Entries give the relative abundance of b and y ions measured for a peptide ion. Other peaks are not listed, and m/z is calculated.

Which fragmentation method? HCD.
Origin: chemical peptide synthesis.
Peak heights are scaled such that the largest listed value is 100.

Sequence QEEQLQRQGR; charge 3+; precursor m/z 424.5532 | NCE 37
m/z 175.119 (I=29) <y1>
m/z 232.140 (I=29) <y2>
m/z 258.108 (I=14) <b2>
m/z 258.654 (I=22) <y4 2+>
m/z 322.683 (I=39) <y5 2+>
m/z 360.199 (I=39) <y3>
m/z 379.225 (I=69) <y6 2+>
m/z 443.254 (I=50) <y7 2+>
m/z 507.776 (I=100) <y8 2+>
m/z 549.270 (I=8) <b9 2+>
m/z 572.297 (I=23) <y9 2+>

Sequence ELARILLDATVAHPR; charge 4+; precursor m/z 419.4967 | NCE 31
m/z 175.119 (I=22) <y1>
m/z 205.119 (I=9) <y3 2+>
m/z 240.638 (I=10) <y4 2+>
m/z 243.134 (I=2) <b2>
m/z 272.172 (I=47) <y2>
m/z 290.172 (I=12) <y5 2+>
m/z 340.696 (I=21) <y6 2+>
m/z 376.214 (I=22) <y7 2+>
m/z 409.231 (I=37) <y3>
m/z 433.728 (I=21) <y8 2+>
m/z 470.272 (I=6) <b4>
m/z 478.284 (I=10) <y13 3+>
m/z 480.268 (I=100) <y4>
m/z 490.270 (I=13) <y9 2+>
m/z 546.812 (I=2) <y10 2+>
m/z 579.336 (I=55) <y5>
m/z 583.356 (I=7) <b5>
m/z 680.384 (I=33) <y6>
m/z 696.440 (I=5) <b6>
m/z 751.421 (I=14) <y7>
m/z 866.448 (I=16) <y8>

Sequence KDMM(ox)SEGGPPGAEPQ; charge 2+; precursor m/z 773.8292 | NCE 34
m/z 147.076 (I=22) <y1>
m/z 244.129 (I=100) <y2>
m/z 373.172 (I=1) <y3>
m/z 475.191 (I=1) <b9 2+>
m/z 522.205 (I=2) <b4>
m/z 523.718 (I=1) <b10 2+>
m/z 552.228 (I=1) <b11 2+>
m/z 587.747 (I=1) <b12 2+>
m/z 598.283 (I=3) <y6>
m/z 609.237 (I=1) <b5>
m/z 695.336 (I=6) <y7>
m/z 738.280 (I=2) <b6>
m/z 795.301 (I=1) <b7>
m/z 809.379 (I=1) <y9>
m/z 852.323 (I=6) <b8>
m/z 949.375 (I=2) <b9>
m/z 1103.450 (I=1) <b11>
m/z 1174.487 (I=2) <b12>
m/z 1303.529 (I=5) <y13>

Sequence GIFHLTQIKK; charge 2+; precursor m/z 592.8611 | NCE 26
m/z 147.113 (I=54) <y1>
m/z 171.113 (I=5) <b2>
m/z 275.208 (I=20) <y2>
m/z 318.181 (I=3) <b3>
m/z 434.274 (I=57) <y7 2+>
m/z 455.240 (I=18) <b4>
m/z 507.808 (I=100) <y8 2+>
m/z 564.350 (I=6) <y9 2+>
m/z 568.324 (I=19) <b5>
m/z 617.398 (I=30) <y5>
m/z 669.372 (I=10) <b6>
m/z 730.482 (I=36) <y6>
m/z 797.430 (I=25) <b7>
m/z 867.541 (I=35) <y7>
m/z 910.515 (I=63) <b8>
m/z 1014.609 (I=18) <y8>
m/z 1038.609 (I=28) <b9>

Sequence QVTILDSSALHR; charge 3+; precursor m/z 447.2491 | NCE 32
m/z 156.593 (I=3) <y2 2+>
m/z 175.119 (I=36) <y1>
m/z 213.135 (I=3) <y3 2+>
m/z 228.134 (I=25) <b2>
m/z 248.653 (I=5) <y4 2+>
m/z 292.169 (I=5) <y5 2+>
m/z 312.178 (I=18) <y2>
m/z 335.685 (I=19) <y6 2+>
m/z 425.262 (I=39) <y3>
m/z 442.266 (I=2) <b4>
m/z 449.741 (I=25) <y8 2+>
m/z 496.299 (I=59) <y4>
m/z 506.283 (I=6) <y9 2+>
m/z 556.807 (I=4) <y10 2+>
m/z 583.331 (I=51) <y5>
m/z 670.363 (I=100) <y6>
m/z 785.390 (I=33) <y7>
m/z 898.474 (I=30) <y8>

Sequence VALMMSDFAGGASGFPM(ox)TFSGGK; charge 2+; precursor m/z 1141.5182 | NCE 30
m/z 171.113 (I=13) <b2>
m/z 261.156 (I=16) <y3>
m/z 284.197 (I=46) <b3>
m/z 348.188 (I=27) <y4>
m/z 415.237 (I=13) <b4>
m/z 495.256 (I=7) <y5>
m/z 546.278 (I=4) <b5>
m/z 596.304 (I=19) <y6>
m/z 748.337 (I=6) <b7>
m/z 840.392 (I=100) <y8>
m/z 895.405 (I=6) <b8>
m/z 1044.482 (I=13) <y10>
m/z 1131.514 (I=19) <y11>
m/z 1202.551 (I=7) <y12>
m/z 1316.594 (I=46) <y14>
m/z 1387.631 (I=15) <y15>
m/z 1534.699 (I=6) <y16>
m/z 1736.758 (I=5) <y18>

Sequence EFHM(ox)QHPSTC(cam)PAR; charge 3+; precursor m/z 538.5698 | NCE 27
m/z 175.119 (I=5) <y1>
m/z 277.118 (I=5) <b2>
m/z 343.209 (I=6) <y3>
m/z 394.690 (I=100) <y7 2+>
m/z 413.669 (I=7) <b6 2+>
m/z 414.177 (I=11) <b3>
m/z 503.239 (I=8) <y4>
m/z 600.766 (I=27) <y10 2+>
m/z 604.287 (I=15) <y5>
m/z 669.296 (I=47) <y11 2+>
m/z 691.319 (I=8) <y6>
m/z 788.372 (I=34) <y7>
m/z 826.330 (I=14) <b6>

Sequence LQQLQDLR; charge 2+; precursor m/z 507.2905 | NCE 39
m/z 175.119 (I=88) <y1>
m/z 242.150 (I=53) <b2>
m/z 288.203 (I=100) <y2>
m/z 370.208 (I=13) <b3>
m/z 403.230 (I=15) <y3>
m/z 531.289 (I=25) <y4>
m/z 644.373 (I=26) <y5>
m/z 772.431 (I=52) <y6>
m/z 900.490 (I=6) <y7>

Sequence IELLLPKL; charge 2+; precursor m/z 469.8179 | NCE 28
m/z 132.102 (I=1) <y1>
m/z 243.134 (I=86) <b2>
m/z 260.197 (I=8) <y2>
m/z 292.213 (I=1) <y5 2+>
m/z 348.755 (I=2) <y6 2+>
m/z 356.218 (I=27) <b3>
m/z 357.250 (I=100) <y3>
m/z 404.271 (I=1) <b7 2+>
m/z 413.276 (I=1) <y7 2+>
m/z 469.302 (I=8) <b4>
m/z 470.334 (I=30) <y4>
m/z 582.386 (I=1) <b5>
m/z 583.418 (I=18) <y5>
m/z 696.502 (I=45) <y6>
m/z 807.534 (I=3) <b7>
m/z 825.544 (I=21) <y7>

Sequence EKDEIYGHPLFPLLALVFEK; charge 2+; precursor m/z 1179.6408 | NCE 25
m/z 276.155 (I=10) <y2>
m/z 423.224 (I=23) <y3>
m/z 522.292 (I=13) <y4>
m/z 615.298 (I=13) <b5>
m/z 635.376 (I=11) <y5>
m/z 778.362 (I=12) <b6>
m/z 835.383 (I=14) <b7>
m/z 862.456 (I=12) <b15 2+>
m/z 918.998 (I=27) <b16 2+>
m/z 929.037 (I=11) <y16 2+>
m/z 968.533 (I=44) <b17 2+>
m/z 972.442 (I=72) <b8>
m/z 993.559 (I=13) <y17 2+>
m/z 1029.634 (I=21) <y9>
m/z 1042.067 (I=29) <b18 2+>
m/z 1051.072 (I=14) <y18 2+>
m/z 1106.588 (I=37) <b19 2+>
m/z 1115.120 (I=13) <y19 2+>
m/z 1176.703 (I=13) <y10>
m/z 1182.579 (I=15) <b10>
m/z 1329.647 (I=23) <b11>
m/z 1386.839 (I=100) <y12>
m/z 1580.920 (I=9) <y14>
m/z 1743.983 (I=11) <y15>

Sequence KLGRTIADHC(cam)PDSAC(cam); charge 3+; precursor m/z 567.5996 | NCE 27
m/z 179.048 (I=100) <y1>
m/z 242.186 (I=1) <b2>
m/z 250.086 (I=15) <y2>
m/z 335.224 (I=1) <b6 2+>
m/z 337.118 (I=3) <y3>
m/z 370.742 (I=1) <b7 2+>
m/z 428.256 (I=1) <b8 2+>
m/z 452.145 (I=1) <y4>
m/z 496.785 (I=5) <b9 2+>
m/z 549.197 (I=5) <y5>
m/z 576.801 (I=20) <b10 2+>
m/z 625.327 (I=1) <b11 2+>
m/z 682.841 (I=17) <b12 2+>
m/z 709.228 (I=1) <y6>
m/z 726.357 (I=22) <b13 2+>
m/z 730.306 (I=5) <y13 2+>
m/z 740.478 (I=1) <b7>
m/z 761.875 (I=76) <b14 2+>
m/z 786.848 (I=15) <y14 2+>
m/z 846.287 (I=1) <y7>
m/z 855.505 (I=3) <b8>
m/z 992.564 (I=2) <b9>
m/z 1152.594 (I=1) <b10>